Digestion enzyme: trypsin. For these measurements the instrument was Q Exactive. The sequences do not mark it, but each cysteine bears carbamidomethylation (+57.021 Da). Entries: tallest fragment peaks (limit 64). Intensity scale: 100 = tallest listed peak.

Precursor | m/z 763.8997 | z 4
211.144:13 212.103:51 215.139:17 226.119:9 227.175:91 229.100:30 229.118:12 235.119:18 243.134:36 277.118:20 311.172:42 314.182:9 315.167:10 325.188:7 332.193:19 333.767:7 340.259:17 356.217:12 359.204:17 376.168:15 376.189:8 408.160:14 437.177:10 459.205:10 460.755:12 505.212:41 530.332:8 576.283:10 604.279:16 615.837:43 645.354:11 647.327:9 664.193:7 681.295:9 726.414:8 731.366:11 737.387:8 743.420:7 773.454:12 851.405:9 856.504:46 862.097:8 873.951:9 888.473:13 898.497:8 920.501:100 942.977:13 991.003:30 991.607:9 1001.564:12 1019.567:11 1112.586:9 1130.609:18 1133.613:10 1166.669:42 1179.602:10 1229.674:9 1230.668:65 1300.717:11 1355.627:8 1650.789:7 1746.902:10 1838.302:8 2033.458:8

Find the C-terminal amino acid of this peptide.
Lysine (K)

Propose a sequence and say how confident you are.
LLLEPMFEVPHSDIMAVELDKDVVQGK
Posterior probability: 0.99

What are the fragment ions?
y3 +QGK	332.193
y5 +VV	530.332
y6 +D	645.354
y7 +K	773.454
y8 +D	888.473
y9 +L	1001.564
y10 +E	1130.609
y11 +V	1229.674
y12 +A	1300.717
y16	1746.902
y16 2+	873.951
y18 2+ +PH	991.003
y23 3+	862.097
b2 +LL	227.175
b3 +L	340.259
y3-NH3	315.167
y6-H2O 2+	314.182
y10-H2O	1112.586
LLE internal	356.217
PMF internal	376.168
FEV internal	376.189
MFE internal	408.160
PHSD internal	437.177
EPMF internal	505.212
PMFEV internal	604.279
Apparently also in the isolation window: ALIPNVPFQM(ox)LLR (2+, m/z 764.44): y7 920.501, y8 1019.567, y9 1133.613, y10 1230.668